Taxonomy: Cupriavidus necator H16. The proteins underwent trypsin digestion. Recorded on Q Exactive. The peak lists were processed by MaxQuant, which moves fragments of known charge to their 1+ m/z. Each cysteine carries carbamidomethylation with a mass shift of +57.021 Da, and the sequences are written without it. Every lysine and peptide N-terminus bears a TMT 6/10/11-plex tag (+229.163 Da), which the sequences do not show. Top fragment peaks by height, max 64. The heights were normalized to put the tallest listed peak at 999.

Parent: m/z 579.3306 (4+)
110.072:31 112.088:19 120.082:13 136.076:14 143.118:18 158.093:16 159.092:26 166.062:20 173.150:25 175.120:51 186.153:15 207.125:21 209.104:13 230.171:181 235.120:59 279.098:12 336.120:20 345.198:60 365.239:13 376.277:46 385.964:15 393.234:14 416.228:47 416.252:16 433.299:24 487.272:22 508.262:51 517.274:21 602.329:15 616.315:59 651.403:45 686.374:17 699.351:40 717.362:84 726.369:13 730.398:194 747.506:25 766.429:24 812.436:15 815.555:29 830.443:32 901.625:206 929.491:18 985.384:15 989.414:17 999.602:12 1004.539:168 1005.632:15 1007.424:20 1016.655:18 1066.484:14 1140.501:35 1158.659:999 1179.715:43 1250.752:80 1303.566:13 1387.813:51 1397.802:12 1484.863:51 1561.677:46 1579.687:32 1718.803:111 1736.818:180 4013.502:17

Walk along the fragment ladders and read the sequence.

Precursor m/z 579.3306 at 4+ works out to 2313.293 Da neutral mass.

The y series is read from the C-terminus and starts from water plus a proton (19.018):
y1 376.277: +357.259 = K(+229.16)
y(n) 901.625: +525.348 = an unresolved gap
y(n) 1016.655: +115.030 = D
y(n) 1179.715: +163.060 = Y
y(n) 1250.752: +71.037 = A
y(n) 1387.813: +137.061 = H
y(n) 1484.863: +97.050 = P
Intact peptide (MH+) less the final y ion: 829.44 = an unresolved gap

The b-ion series, read from the N-terminus, with a start of 1.007 (one proton):
b1 345.198: +344.191 = D with the terminal +229.16
b3 487.272: +142.074 = a gap consistent with A + A
b4 616.315: +129.043 = E
b5 717.362: +101.047 = T
b6 830.443: +113.081 = L/I

The steps fix D{142.074}ETLPHAYD{525.348}K, where a mass stands for residues that they leave open. Mass does not tell L from I, so L stands for either.

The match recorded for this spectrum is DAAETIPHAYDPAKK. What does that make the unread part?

The gap of 142.074 is AA, calculated 142.074.
The gap of 525.348 is PAK[TMT6plex], calculated 525.348.
Total: 2313.294 Da calculated, 2313.293 Da from the precursor.

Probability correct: 99%
Explained peaks: 376.277 y1, 901.625 y4, 1016.655 y5, 1179.715 y6, 1250.752 y7, 1387.813 y8, 1484.863 y9, 345.198 b1, 487.272 b3, 616.315 b4, 717.362 b5, 830.443 b6, 699.351 b5-H2O, 812.436 b6-H2O, 110.072 Imm-H, 136.076 Imm-Y, 230.171 whole tag